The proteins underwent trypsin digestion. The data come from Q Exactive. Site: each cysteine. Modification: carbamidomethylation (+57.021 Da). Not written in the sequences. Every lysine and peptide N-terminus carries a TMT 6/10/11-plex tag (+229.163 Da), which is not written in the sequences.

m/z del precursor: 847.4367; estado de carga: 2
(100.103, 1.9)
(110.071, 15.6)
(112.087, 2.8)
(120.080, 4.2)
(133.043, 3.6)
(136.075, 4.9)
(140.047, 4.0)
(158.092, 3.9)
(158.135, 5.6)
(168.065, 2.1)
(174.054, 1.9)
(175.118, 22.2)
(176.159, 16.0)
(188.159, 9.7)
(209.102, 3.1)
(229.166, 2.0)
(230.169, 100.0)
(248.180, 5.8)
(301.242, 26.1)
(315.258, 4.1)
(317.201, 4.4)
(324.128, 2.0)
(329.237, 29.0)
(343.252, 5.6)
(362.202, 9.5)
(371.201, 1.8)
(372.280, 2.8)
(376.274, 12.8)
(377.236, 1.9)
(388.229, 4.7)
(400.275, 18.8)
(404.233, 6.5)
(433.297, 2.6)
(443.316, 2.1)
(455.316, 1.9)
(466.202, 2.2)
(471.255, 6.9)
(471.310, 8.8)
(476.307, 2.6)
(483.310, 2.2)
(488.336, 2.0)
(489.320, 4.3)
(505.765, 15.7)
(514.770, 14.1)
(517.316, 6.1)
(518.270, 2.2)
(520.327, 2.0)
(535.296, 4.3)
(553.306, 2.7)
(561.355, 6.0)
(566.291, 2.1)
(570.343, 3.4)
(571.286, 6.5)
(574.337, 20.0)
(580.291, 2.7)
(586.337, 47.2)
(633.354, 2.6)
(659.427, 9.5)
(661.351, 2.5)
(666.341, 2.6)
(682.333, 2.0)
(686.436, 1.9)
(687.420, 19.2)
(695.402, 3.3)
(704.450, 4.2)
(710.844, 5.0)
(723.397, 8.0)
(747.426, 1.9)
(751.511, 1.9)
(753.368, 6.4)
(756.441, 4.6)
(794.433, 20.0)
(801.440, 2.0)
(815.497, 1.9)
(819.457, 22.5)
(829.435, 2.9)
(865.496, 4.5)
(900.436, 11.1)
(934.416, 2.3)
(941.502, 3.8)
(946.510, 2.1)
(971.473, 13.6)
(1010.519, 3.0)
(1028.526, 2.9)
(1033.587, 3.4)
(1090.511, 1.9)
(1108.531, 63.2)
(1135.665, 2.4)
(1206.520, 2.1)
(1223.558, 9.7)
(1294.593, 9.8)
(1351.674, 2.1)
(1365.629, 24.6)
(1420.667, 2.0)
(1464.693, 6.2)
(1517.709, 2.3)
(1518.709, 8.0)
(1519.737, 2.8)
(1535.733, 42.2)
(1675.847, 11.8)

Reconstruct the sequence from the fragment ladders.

With m/z 847.4367 and charge 2+, the precursor has a neutral mass of 1692.859 Da.

The y ions, taken from the C-terminus, build up from water plus a proton (19.018):
y1 175.118: +156.100 = R
y? 388.229: +213.111 = a gap (could be G + R, or N + V, in either order)
y? 535.296: +147.067 = F
y? 666.341: +131.045 = M
y? 753.368: +87.027 = S
y? 900.436: +147.068 = F
y? 971.473: +71.037 = A
y? 1108.531: +137.058 = H
y? 1223.558: +115.027 = D
y? 1294.593: +71.035 = A
y? 1365.629: +71.036 = A
Going from the last y ion to the whole peptide (MH+): 328.24 = V with the terminal +229.16

The b series goes from the N-terminus, and its starting value is a proton (1.007):
b1 329.237: +328.230 = V with the terminal +229.16
b2 400.275: +71.038 = A
b3 471.310: +71.035 = A
b4 586.337: +115.027 = D
b5 723.397: +137.060 = H
b6 794.433: +71.036 = A
b7 941.502: +147.069 = F
b8 1028.526: +87.024 = S
b? 1519.737: +491.211 = a gap (residues unknown)
Going from the last b ion to the whole peptide (MH+ minus water): 156.12 = R

Partial sequence: VAADHAFSMF[gap 213.111]R.

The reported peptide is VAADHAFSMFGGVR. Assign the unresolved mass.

213.111 = GGV (calculated 213.111)
Its calculated mass is 1692.861 Da, and the precursor gives 1692.859.

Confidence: very high, 99%
Identified fragments: 175.118 is y1 | 388.229 is y4 | 535.296 is y5 | 666.341 is y6 | 753.368 is y7 | 900.436 is y8 | 971.473 is y9 | 1108.531 is y10 | 1223.558 is y11 | 1294.593 is y12 | 1365.629 is y13 | 329.237 is b1 | 400.275 is b2 | 471.310 is b3 | 586.337 is b4 | 723.397 is b5 | 794.433 is b6 | 941.502 is b7 | 471.255 is b7^2+ | 1028.526 is b8 | 514.770 is b8^2+ | 580.291 is b9^2+ | 682.333 is b11^2+ | 710.844 is b12^2+ | 1519.737 is b13 | 158.092 is y1-NH3 | 371.201 is y4-NH3 | 518.270 is y5-NH3 | 1090.511 is y10-H2O | 1206.520 is y11-NH3 | 1010.519 is b8-H2O | 505.765 is b8-H2O^2+ | 571.286 is b9-H2O^2+ | 301.242 is a1 | 372.280 is a2 | 443.316 is a3 | 695.402 is a5 | 209.102 is int. HA | 324.128 is int. ADH | 110.071 is immonium H | 112.087 is immonium R-NH3 | 120.080 is immonium F | 230.169 is whole tag